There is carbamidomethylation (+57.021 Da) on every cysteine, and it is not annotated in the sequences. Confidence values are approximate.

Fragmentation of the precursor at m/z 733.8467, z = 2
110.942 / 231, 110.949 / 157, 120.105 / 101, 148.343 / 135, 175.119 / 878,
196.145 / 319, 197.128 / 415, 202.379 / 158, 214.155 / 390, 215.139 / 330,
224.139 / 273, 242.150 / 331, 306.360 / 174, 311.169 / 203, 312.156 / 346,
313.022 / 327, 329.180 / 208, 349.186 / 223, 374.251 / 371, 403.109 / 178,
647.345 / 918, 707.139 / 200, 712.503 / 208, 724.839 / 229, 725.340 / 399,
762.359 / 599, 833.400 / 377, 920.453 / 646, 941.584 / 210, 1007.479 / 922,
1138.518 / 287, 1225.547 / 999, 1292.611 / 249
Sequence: QLSMSSADSADAKR
Match confidence: high, 99%
Close rivals: n/a
Modified residues: none | Chemical formula: C57H99N19O24S | Theoretical neutral mass: 1465.6831 Da | Precursor mass error: -2.9 ppm | Intensity explained: 65% | Precursor neutral mass: 1465.679 Da | Order not fixed by the main ion series: Q1-L2, A7-D8, S9-D11, A12-K13
Annotated peaks:
| m/z | ion |
|---|---|
| 175.119 | y1 |
| 214.155 | a2 |
| 224.139 | b2-H2O |
| 242.150 | b2 |
| 311.169 | b3-H2O |
| 312.156 | b3-NH3 |
| 329.180 | b3 |
| 374.251 | y3 |
| 647.345 | y6 |
| 724.839 | prec-H2O^2 |
| 725.340 | prec-NH3^2 |
| 833.400 | y8 |
| 920.453 | y9 |
| 1007.479 | y10 |
| 1138.518 | y11 |
| 1225.547 | y12 |

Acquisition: Species of origin: Homo sapiens. Protease: trypsin. These are HCD spectra.